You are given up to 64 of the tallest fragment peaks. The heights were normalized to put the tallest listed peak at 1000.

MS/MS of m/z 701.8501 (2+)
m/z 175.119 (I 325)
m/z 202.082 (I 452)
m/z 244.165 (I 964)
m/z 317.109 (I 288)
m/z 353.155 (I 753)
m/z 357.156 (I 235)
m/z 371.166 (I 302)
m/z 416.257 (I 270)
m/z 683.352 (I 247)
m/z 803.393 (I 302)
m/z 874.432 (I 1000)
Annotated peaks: y1+ (175.119); b2+ (202.082); b3+ (317.109); y4+ (416.257); y9+ (803.393); y10+ (874.432)
First choice: NSDLVASGAGDGAIR 0.90
Mods: none; Formula: C56H95N19O23; Calculated mass: 1401.6848 Da; Explained intensity: 51%; Protein: Uncharacterized protein (CHLRE_06g278175v5, A0A2K3DP18); Residues: 395-409; Taxon: Chlamydomonas reinhardtii

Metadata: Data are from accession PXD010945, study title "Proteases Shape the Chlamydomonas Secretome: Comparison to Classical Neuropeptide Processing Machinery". Species of origin: Chlamydomonas reinhardtii. Experimental condition: material: soluble secretome of mating gametes; extract: SDS-PAGE gel slice, tryptic digest. The protease used was trypsin. The mass spectrometer used for acquisition was Orbitrap Fusion.